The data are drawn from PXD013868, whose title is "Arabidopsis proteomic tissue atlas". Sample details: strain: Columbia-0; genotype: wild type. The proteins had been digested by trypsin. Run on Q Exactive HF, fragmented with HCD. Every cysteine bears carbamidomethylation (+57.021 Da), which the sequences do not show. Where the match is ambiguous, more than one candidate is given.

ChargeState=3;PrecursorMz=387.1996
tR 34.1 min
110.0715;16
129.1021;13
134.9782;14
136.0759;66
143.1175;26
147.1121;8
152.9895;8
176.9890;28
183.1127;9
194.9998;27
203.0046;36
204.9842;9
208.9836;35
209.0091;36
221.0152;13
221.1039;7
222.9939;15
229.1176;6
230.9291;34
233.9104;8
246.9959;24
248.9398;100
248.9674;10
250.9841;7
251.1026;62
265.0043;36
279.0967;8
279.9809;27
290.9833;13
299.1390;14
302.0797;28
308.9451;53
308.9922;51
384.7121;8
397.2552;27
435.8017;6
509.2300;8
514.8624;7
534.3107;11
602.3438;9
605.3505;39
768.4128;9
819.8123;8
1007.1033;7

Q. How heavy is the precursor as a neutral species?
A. It is 1158.577 Da, since (m/z − 1.00728) × 3 gives that value.

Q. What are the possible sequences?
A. IDYYAHHLK
P(correct): 99%

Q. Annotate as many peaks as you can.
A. immonium H (110.0715); y1-H2O (129.1021); immonium Y (136.0759); y1 (147.1121); b2 (229.1176); y6^2 (384.7121); y3 (397.2552); y4 (534.3107); y5 (605.3505); y6 (768.4128)

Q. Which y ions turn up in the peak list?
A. y1, y3, y4, y5 and y6.

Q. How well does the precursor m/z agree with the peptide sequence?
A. Referenced to the computed m/z of 387.2013, the error is -4.5 ppm.